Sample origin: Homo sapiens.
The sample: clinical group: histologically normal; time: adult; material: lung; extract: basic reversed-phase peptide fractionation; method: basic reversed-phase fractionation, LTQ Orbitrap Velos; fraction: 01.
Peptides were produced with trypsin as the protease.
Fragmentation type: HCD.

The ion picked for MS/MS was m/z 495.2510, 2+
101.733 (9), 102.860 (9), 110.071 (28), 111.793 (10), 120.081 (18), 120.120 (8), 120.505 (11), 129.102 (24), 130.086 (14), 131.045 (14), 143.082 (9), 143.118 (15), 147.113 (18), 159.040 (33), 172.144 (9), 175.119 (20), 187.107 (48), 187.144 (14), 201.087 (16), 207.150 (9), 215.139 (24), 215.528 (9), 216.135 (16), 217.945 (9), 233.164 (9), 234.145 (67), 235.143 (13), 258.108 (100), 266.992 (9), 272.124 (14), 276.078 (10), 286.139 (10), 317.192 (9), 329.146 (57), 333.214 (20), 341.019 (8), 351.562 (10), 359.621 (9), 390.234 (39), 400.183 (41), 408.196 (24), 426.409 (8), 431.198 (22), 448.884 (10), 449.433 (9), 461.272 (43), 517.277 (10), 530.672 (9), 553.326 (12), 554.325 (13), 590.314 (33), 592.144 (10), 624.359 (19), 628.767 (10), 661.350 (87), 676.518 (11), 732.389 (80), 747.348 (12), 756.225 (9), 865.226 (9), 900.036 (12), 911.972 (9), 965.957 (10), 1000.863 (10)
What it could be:
#1 (carb)-DVAAEAGVSK	0.99
Elemental formula: C40H68N12O17 | Theoretical neutral mass: 988.4825 Da | Precursor mass error: +5.0 ppm | Explained intensity: 59% | Bonds covered: 9 of 9
Fragment ions: 129.102 is y1-H2O | 130.086 is y1-NH3 | 131.045 is a1 | 143.082 is AA internal | 147.113 is y1 | 159.040 is b1 | 187.107 is VS internal | 201.087 is AE internal | 216.135 is y2-H2O | 234.145 is y2 | 258.108 is b2 | 272.124 is AAE internal | 329.146 is b3 | 333.214 is y3 | 390.234 is y4 | 400.183 is b4 | 461.272 is y5 | 590.314 is y6 | 661.350 is y7 | 732.389 is y8